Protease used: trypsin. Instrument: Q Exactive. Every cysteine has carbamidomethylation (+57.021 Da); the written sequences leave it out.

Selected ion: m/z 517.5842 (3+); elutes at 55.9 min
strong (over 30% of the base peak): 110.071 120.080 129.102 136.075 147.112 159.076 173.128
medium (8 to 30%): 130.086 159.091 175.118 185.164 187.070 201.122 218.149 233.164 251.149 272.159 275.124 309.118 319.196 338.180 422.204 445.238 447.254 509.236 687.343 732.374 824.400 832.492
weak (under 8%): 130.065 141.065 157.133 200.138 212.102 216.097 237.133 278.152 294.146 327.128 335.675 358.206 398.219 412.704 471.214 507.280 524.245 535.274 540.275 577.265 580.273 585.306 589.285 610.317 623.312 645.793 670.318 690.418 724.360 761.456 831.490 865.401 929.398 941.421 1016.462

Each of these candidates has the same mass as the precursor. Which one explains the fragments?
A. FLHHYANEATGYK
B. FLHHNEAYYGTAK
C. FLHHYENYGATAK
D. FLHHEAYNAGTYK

FLHHYENYGATAK (C). Totals of matched b and y ions: 6 for A, 8 for B, 13 for C and 6 for D.

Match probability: 99%
Annotated peaks: 110.071 is imm. H; 120.080 is imm. F; 129.102 is y1-H2O+; 130.086 is y1-NH3+; 136.075 is imm. Y; 147.112 is y1+; 200.138 is y2-H2O+; 201.122 is y2-NH3+; 218.149 is y2+; 233.164 is a2+; 251.149 is internal LH; 275.124 is internal HH; 319.196 is y3+; 398.219 is b3+; 447.254 is y5+; 471.214 is b7++; 507.280 is a4+; 535.274 is b4+; 577.265 is y10++; 610.317 is y6+; 645.793 is y11++; 724.360 is y7+; 941.421 is b7+; 1016.462 is y9+
Looks chimeric with: DASLHVFSDASGAM(ox)K [z=3] - 187.070 is b2+; 294.146 is y2+; 422.204 is y4+; 509.236 is y5+; 524.245 is b5+; 580.273 is y6+; 623.312 is b6+; 929.398 is y9+